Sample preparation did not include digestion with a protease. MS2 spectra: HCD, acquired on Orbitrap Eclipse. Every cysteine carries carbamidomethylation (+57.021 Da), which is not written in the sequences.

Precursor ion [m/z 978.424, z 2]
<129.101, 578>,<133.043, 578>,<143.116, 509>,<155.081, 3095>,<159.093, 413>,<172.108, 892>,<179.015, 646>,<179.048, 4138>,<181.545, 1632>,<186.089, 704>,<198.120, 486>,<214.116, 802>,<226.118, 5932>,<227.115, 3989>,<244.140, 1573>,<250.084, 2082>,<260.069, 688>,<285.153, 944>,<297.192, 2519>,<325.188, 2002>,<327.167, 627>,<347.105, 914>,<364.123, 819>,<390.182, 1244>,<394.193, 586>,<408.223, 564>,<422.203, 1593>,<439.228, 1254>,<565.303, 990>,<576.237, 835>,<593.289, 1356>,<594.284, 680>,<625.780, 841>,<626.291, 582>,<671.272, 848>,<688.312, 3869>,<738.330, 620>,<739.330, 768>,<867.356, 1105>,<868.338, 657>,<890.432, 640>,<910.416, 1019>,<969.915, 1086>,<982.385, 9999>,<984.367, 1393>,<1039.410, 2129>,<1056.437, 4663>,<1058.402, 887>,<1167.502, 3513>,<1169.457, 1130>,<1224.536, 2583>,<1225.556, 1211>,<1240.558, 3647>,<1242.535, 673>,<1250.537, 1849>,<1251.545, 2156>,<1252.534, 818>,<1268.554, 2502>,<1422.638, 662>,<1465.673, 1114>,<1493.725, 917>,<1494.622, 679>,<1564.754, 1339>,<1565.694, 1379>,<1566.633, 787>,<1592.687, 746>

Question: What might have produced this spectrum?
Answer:
#1 SRYWCNDGKTPGAVNAC (prob. 99%)

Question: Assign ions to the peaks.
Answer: imm C(cam) (133.043), internal-PG (155.081), imm W (159.093), y1 (179.048), internal-NA (186.089), internal-PGA (226.118), b2-NH3 (227.115), b2 (244.140), y2 (250.084), internal-PGAV (325.188), internal-TPGA (327.167), y3-NH3 (347.105), y3 (364.123), b3-NH3 (390.182), internal-PGAVN (439.228), b4 (593.289), b10-H2O^2 (625.780), y7-NH3 (671.272), y7 (688.312), b13-H2O^2 (738.330), b6 (867.356), parent-NH3^2 (969.915), b7 (982.385), b8 (1039.410), b9 (1167.502), a10 (1240.558), b10-H2O (1250.537), b10-NH3 (1251.545), b10 (1268.554), b12 (1422.638)

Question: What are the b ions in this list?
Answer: b2, b4, b6, b7, b8, b9, b10 and b12.

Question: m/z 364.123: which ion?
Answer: m/z 364.123 is y3: the last 3 residues (NAC), charge 1+.